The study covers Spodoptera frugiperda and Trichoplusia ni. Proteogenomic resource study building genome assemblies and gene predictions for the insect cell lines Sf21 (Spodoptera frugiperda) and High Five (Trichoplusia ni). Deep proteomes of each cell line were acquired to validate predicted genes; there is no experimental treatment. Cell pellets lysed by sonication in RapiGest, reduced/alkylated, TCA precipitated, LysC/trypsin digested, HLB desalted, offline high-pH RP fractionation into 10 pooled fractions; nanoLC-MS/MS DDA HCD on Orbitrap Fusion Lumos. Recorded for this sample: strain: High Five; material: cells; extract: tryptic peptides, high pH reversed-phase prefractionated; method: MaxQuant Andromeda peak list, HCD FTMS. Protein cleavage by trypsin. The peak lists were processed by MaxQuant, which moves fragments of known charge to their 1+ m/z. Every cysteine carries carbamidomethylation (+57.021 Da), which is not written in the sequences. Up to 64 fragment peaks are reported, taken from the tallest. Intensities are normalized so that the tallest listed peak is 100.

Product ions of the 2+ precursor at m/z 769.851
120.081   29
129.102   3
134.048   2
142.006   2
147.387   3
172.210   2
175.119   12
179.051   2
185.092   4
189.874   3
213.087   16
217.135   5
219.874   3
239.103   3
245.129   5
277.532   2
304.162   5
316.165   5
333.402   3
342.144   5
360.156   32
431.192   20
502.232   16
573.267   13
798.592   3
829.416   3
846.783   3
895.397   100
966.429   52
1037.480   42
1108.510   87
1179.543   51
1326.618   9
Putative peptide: DPFAAAAPMYAEER
How sure: near certain, 99%
Competing matches: -
Modifications: none
Theoretical neutral mass: 1537.6871 Da
Matched intensity: 93%
Bond coverage: 8 of 13
Source protein: RNA-binding protein 4.1-like isoform X1 (LOC113504925, A0A7E5WR67)
Location: 180-193
Organism: Trichoplusia ni
Observed mass: 1537.687 Da
Order not shown by the fragments: D1-P2, P8-E12
Assigned peaks:
- y7, 895.397
- y10, 1108.510
- y8, 966.429
- y11, 1179.543
- y9, 1037.480
- b3, 360.156
- Imm-F, 120.081
- b4, 431.192
- b5, 502.232
- b2, 213.087
- b6, 573.267
- y1, 175.119
- y12, 1326.618
- y2, 304.162
- int PF-CO, 217.135
- b3-H2O, 342.144
- int PFA, 316.165
- int PF, 245.129
- a2, 185.092